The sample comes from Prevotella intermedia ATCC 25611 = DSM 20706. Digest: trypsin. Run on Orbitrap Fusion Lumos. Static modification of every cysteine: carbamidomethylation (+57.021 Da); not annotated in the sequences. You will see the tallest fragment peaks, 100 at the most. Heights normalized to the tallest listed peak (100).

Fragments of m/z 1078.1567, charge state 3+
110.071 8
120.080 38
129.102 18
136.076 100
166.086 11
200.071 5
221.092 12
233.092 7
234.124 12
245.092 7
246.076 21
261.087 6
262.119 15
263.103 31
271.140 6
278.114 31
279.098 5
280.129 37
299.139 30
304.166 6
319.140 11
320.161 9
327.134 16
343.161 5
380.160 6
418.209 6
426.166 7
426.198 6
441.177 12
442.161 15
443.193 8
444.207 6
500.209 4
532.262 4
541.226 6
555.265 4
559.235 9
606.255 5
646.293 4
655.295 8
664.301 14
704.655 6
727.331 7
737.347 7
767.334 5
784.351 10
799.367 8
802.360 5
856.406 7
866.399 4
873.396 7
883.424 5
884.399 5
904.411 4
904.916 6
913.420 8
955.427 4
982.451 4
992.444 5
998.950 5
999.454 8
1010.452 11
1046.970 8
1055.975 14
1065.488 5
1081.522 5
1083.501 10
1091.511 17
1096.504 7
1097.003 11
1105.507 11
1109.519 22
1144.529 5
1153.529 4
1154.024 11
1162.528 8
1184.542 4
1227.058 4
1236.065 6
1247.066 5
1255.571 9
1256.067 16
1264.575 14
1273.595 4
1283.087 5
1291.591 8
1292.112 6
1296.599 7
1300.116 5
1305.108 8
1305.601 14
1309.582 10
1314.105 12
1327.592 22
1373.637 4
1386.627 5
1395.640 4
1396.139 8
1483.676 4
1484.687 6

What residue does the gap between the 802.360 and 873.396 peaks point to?
The separation is 71.036, consistent with alanine (A) at residue mass 71.037.

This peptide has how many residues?
28 residues in total.

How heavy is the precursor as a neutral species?
Neutral mass: 3231.448 Da; formula: (m/z − 1.00728) × 3.

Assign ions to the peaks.
166.086 is y1+ +F | 280.129 is y2+ +N | 443.193 is y3+ +Y | 606.255 is y4+ +Y | 444.207 is b4+ | 559.235 is b5+ +D | 802.360 is b7+ +KD | 873.396 is b8+ +A | 1010.452 is b9+ +H | 1109.519 is b10+ +V | 555.265 is b10++ | 1327.592 is b11+ +W(diox) | 664.301 is b11++ | 1483.676 is b13+ +GV | 799.367 is b14++ +N | 913.420 is b16++ +LD | 998.950 is b18++ +GN | 1055.975 is b19++ +N | 1105.507 is b20++ +V | 1162.528 is b21++ +N | 1236.065 is b22++ +F | 1264.575 is b23++ +G | 1314.105 is b24++ +V | 1395.640 is b25++ +Y | 262.119 is y2-H2O+ | 263.103 is y2-NH3+ | 426.166 is y3-NH3+ | 426.198 is b4-H2O+ | 541.226 is b5-H2O+ | 784.351 is b7-H2O+ | 992.444 is b9-H2O+ | 1091.511 is b10-H2O+ | 1309.582 is b11-H2O+ | 655.295 is b11-H2O++ | 904.411 is b16-H2O++ | 904.916 is b16-NH3++ | 1046.970 is b19-H2O++ | 1096.504 is b20-H2O++ | 1097.003 is b20-NH3++ | 1153.529 is b21-H2O++ | 1154.024 is b21-NH3++ | 1227.058 is b22-H2O++ | 1255.571 is b23-H2O++ | 1256.067 is b23-NH3++ | 1305.108 is b24-H2O++ | 1305.601 is b24-NH3++ | 1386.627 is b25-H2O++ | 982.451 is a9+ | 1081.522 is a10+ | 271.140 is internal GVN | 278.114 is internal YN | 299.139 is internal YY-CO | 304.166 is internal FGV | 319.140 is internal NFG | 320.161 is internal GVY | 327.134 is internal YY | 343.161 is internal NLD | 418.209 is internal VNFG | 441.177 is internal YYN | 110.071 is imm. H | 120.080 is imm. F | 136.076 is imm. Y | 999.454 is b18++ iso1 | 1396.139 is b25++ iso1 | 1484.687 is b13+ iso1

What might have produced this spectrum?
EDKADKDAHVW(diox)GVNLDGNNVNFGVYYNF - 0.90

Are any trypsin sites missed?
2 left uncut: after K3 and K6.

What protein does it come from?
Outer membrane protein beta-barrel domain-containing protein (PIOMA14_I_1062, A0A0S3UJ82), residues 157 to 184 (shared; other genes: 1).

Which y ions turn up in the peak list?
y1, y2, y3 and y4.